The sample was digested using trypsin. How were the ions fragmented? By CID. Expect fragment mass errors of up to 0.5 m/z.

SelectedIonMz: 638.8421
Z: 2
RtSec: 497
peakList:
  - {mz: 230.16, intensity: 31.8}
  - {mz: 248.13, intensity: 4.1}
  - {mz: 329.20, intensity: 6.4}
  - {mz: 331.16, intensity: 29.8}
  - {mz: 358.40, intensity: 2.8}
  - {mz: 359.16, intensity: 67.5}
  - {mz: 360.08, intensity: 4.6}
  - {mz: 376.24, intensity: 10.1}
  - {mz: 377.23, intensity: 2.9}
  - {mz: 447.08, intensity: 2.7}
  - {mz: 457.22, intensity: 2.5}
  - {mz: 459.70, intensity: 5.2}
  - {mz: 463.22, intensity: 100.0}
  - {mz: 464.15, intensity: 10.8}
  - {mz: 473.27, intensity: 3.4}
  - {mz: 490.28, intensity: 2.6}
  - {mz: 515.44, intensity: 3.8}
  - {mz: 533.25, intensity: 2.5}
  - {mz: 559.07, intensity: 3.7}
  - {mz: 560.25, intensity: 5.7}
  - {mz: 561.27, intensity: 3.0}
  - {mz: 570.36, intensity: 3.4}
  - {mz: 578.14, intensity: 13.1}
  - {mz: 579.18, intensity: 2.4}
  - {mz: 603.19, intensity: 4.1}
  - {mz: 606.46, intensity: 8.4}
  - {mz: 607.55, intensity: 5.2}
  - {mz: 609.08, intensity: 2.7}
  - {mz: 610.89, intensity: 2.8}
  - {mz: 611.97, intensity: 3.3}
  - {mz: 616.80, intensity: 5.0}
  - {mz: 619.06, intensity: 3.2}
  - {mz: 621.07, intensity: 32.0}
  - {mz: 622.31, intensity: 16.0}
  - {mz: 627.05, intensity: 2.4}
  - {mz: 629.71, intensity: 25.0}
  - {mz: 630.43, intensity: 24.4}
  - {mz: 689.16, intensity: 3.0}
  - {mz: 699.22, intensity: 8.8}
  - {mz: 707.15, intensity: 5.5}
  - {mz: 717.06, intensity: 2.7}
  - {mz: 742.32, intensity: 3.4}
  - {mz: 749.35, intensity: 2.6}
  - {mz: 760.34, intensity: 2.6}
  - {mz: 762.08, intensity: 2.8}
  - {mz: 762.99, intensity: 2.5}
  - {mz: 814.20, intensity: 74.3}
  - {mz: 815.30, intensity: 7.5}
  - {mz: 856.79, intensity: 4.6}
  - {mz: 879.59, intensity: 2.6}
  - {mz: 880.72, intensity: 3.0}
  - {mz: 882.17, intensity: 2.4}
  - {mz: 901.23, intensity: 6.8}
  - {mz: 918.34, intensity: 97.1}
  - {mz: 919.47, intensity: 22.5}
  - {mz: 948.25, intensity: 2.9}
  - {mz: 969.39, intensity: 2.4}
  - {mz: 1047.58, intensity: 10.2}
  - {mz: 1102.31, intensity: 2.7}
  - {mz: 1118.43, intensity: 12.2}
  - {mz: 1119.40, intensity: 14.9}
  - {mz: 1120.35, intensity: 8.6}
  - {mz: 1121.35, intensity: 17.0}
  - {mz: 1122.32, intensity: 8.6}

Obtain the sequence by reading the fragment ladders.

With m/z 638.8421 and charge 2+, the precursor has a neutral mass of 1275.670 Da.

Reading from the C-terminal end, the y series starts at water plus a proton (19.018):
y1 376.24: +357.22 = K(+229.16)
y2 463.22: +86.98 = S
y3 578.14: +114.92 = D
y4 707.15: +129.01 = E
y6 918.34: +211.19 = possibly N + P
Subtracting the last y ion from MH+: 358.34 = E with the terminal +229.16

b ladder as read from the N-terminus, with a proton (1.007) as the base:
b1 359.16: +358.15 = E with the terminal +229.16
b3 570.36: +211.20 = possibly N + P
b4 699.22: +128.86 = E
b5 814.20: +114.98 = D
Delta mass, final b ion to full peptide (MH+ minus water): 444.47 = possibly K(+229.16) + S

These steps get as far as [TMT6plex]-E<gap 211.20>EDSK[TMT6plex], leaving the gaps open.

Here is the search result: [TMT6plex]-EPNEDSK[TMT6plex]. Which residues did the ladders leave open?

211.20 Da is PN, whose residues add up to 211.096.
Whole peptide: calculated 1275.671 Da, measured 1275.670.

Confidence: very likely, 95%
Interpreted peaks:
mz,ion
331.16,a1
359.16,b1
360.08,b1 isotope
376.24,y1
377.23,y1 isotope
459.70,y6++
463.22,y2
464.15,y2 isotope
560.25,y3-H2O
570.36,b3
578.14,y3
579.18,y3 isotope
629.71,parent-H2O++
689.16,y4-H2O
699.22,b4
707.15,y4
814.20,b5
815.30,b5 isotope
918.34,y6
919.47,y6 isotope